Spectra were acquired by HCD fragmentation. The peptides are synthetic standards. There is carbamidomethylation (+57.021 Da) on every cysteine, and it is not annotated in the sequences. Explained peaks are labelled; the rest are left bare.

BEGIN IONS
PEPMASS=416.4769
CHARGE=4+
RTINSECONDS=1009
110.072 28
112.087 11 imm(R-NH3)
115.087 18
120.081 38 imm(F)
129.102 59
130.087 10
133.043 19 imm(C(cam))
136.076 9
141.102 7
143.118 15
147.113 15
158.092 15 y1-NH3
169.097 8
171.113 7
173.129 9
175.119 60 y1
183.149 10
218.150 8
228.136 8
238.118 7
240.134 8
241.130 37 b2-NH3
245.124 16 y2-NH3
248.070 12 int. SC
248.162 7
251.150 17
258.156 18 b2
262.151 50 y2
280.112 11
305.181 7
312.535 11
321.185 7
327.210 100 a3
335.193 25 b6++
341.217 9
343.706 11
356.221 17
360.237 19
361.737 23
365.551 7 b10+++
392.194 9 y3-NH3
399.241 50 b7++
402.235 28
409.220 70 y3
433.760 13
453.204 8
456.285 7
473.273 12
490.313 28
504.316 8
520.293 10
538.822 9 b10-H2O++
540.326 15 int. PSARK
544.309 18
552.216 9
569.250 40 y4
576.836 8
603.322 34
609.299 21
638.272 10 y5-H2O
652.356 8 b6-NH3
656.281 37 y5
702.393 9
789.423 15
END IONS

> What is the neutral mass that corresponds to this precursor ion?
1661.878 Da. Working: subtract the proton mass 1.00728 from the m/z, then multiply by 4.

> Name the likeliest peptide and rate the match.
TRPSARKPLSCFSR
Probability: 0.99